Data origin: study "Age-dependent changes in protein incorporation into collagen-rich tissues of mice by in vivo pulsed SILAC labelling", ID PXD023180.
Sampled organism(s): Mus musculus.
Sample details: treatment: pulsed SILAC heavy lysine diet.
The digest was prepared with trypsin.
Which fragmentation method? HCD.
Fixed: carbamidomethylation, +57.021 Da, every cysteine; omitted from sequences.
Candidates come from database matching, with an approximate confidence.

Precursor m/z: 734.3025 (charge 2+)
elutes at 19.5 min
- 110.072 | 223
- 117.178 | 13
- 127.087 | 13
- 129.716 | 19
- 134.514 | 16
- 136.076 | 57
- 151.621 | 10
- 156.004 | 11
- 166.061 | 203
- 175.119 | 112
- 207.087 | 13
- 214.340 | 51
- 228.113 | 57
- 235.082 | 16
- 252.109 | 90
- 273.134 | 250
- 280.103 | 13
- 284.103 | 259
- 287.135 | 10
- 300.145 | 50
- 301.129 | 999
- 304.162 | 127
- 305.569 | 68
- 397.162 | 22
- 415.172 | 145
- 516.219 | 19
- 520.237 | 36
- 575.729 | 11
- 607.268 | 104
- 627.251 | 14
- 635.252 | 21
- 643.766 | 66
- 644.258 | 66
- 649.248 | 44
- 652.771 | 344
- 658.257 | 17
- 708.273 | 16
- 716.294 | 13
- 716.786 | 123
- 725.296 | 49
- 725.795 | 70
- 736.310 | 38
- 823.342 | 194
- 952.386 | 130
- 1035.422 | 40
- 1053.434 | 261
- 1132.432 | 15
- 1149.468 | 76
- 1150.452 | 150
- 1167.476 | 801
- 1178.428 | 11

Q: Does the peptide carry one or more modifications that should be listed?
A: No modifications to list.

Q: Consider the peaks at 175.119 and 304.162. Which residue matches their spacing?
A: The step is 129.043; glutamate (E) has residue mass 129.043 and matches it.

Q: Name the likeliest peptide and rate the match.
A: YHNTESESSEER
How sure: near certain

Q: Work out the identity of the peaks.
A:
110.072 Imm-H
136.076 Imm-Y
175.119 y1
252.109 HN internal
273.134 a2
287.135 y2-NH3
301.129 b2
304.162 y2
397.162 b3-H2O
415.172 b3
516.219 b4
520.237 y4
575.729 y10-NH3++
607.268 y5
627.251 b5-H2O
643.766 y11-H2O++
644.258 y11-NH3++
652.771 y11++
725.296 precursor-H2O++
725.795 precursor-NH3++
736.310 y6
823.342 y7
952.386 y8
1035.422 y9-H2O
1053.434 y9
1149.468 y10-H2O
1150.452 y10-NH3
1167.476 y10

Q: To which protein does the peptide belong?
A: Dentin matrix acidic phosphoprotein 1 (Dmp1, O55188), residues 22 to 33.

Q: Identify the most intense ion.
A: m/z 301.129 is b2: the first 2 residues (YH), charge 1+.